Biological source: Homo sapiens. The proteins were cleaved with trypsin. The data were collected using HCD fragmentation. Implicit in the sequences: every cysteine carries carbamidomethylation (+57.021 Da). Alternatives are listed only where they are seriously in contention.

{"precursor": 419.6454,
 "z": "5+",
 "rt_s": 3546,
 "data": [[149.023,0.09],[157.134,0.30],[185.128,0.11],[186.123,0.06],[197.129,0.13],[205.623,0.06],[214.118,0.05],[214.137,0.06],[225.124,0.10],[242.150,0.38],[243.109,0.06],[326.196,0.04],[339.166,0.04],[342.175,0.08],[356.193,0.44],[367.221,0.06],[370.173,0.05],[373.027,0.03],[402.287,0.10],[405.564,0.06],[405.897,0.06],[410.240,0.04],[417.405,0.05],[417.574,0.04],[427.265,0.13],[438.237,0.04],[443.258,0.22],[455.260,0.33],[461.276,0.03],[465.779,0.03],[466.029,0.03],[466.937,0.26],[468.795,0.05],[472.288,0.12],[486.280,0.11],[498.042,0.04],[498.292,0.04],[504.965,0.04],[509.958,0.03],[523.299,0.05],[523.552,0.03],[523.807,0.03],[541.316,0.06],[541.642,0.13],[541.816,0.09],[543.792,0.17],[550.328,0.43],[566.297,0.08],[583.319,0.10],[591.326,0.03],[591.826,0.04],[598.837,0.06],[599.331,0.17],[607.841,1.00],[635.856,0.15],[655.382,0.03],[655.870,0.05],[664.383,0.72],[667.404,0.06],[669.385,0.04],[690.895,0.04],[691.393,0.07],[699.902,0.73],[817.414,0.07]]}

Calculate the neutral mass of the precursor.
Evaluating 5 × (m/z − 1.00728) gives 2093.191 Da.

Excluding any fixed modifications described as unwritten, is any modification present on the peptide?
No modification to report.

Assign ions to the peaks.
m/z 667.404: y5+
m/z 468.795: y7++ +LR
m/z 550.328: y8++ +Y
m/z 367.221: y8+++
m/z 607.841: y9++ +D
m/z 405.564: y9+++
m/z 664.383: y10++ +L
m/z 443.258: y10+++
m/z 699.902: y11++ +A
m/z 466.937: y11+++
m/z 242.150: b2+ +LQ
m/z 356.193: b3+ +N
m/z 455.260: b4+ +V
m/z 583.319: b5+ +Q
m/z 541.816: y8-NH3++
m/z 598.837: y9-H2O++
m/z 599.331: y9-NH3++
m/z 655.382: y10-H2O++
m/z 655.870: y10-NH3++
m/z 690.895: y11-H2O++
m/z 691.393: y11-NH3++
m/z 225.124: b2-NH3+
m/z 339.166: b3-NH3+
m/z 438.237: b4-NH3+
m/z 566.297: b5-NH3+
m/z 427.265: a4+
m/z 157.134: internal-IA-CO
m/z 185.128: internal-IA
m/z 186.123: internal-NV-CO
m/z 214.118: internal-NV
m/z 243.109: internal-QN
m/z 342.175: internal-QNV
m/z 405.897: y9+++ M+1

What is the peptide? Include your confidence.
LQNVQIALDYLRHRQVK
Posterior probability: 99%
Close rivals: none in contention

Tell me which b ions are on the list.
b2, b3, b4 and b5.

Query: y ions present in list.
y5, y7, y8, y9, y10 and y11.